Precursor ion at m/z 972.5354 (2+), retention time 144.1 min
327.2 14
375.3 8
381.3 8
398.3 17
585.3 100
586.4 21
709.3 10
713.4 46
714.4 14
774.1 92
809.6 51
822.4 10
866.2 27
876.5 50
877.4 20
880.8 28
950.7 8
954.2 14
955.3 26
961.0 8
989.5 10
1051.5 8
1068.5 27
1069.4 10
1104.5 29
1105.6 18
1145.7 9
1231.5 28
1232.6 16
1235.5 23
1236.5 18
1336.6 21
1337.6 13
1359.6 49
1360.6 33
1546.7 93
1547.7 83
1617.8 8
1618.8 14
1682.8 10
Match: [+57.0215]-GVLAPLTMDIYQPILSR
Posterior probability: 0.70
Close rivals: none of these [0.30]
Measured neutral mass: 1943.056 Da
Ions assigned: 585.3 [y5], 1546.7 [y13], 774.1 [y13^2], 1547.7 [y13 iso1], 809.6 [y14^2], 876.5 [y7], 1359.6 [b12], 713.4 [y6], 1360.6 [b12 iso1], 1104.5 [y9], 1231.5 [b11], 1068.5 [b10], 866.2 [y15^2], 955.3 [b9], 1235.5 [y10], 1336.6 [y11], 586.4 [y5 iso1], 877.4 [y7 iso1], 1236.5 [y10 iso1], 1105.6 [y9 iso1], 398.3 [b4], 1232.6 [b11 iso1], 327.2 [b3], 714.4 [y6 iso1], 1337.6 [y11 iso1], 822.4 [b8-H2O], 1682.8 [b15], 709.3 [b7], 1069.4 [b10 iso1], 989.5 [y8], 375.3 [y3], 1617.8 [y14], 1051.5 [b10-NH3], 381.3 [b4-NH3]

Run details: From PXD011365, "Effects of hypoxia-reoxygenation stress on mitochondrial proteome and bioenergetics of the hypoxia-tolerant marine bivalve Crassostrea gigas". This one is from Magallana gigas. Recorded for this sample: material: gill mitochondria; extract: phosphoprotein-enriched mitochondrial proteins. The protein sample was treated with trypsin for digestion. Frag. method: CID. Fragment masses are of low resolution, good to about 0.5 m/z.